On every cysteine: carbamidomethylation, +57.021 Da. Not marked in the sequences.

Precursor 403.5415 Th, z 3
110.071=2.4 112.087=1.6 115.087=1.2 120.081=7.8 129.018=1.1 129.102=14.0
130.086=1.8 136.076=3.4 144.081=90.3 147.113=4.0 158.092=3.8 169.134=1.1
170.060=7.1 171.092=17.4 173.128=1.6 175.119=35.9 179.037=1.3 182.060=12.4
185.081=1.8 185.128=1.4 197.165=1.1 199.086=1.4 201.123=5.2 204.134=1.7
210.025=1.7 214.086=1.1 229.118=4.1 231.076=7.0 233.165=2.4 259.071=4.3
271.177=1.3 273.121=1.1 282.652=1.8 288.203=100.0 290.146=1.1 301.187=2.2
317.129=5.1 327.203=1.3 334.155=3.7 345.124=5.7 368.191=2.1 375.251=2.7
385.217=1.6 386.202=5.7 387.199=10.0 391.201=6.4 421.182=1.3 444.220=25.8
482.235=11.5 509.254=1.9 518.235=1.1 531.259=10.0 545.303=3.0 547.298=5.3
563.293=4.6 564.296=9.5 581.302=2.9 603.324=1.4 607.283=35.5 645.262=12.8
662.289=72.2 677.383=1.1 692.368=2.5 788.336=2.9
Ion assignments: 112.087 is imm. R-NH3 | 136.076 is imm. Y | 158.092 is y1-NH3 | 175.119 is y1 | 482.235 is y4 | 531.259 is b4 | 563.293 is y5-H2O | 581.302 is y5
Possible identities:
1. KCELPVGSYR (0.90)
Chemical formula: C52H85N15O16S | Theoretical neutral mass: 1207.6019 Da | Mass error: +0.6 ppm | Residues the ladder does not order: K1-L4, G7-Y9

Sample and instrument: Organism: Nicotiana benthamiana. Sample conditions: material: leaf nuclear fractions and isolated Cajal bodies; extract: fluorescence-activated sorted nuclei and particles, crosslink reversed; method: label-free, Orbitrap Exploris 480, top20 HCD; pooled peak list. enzyme=trypsin. The software merged each recognised isotope cluster into one peak at charge 1.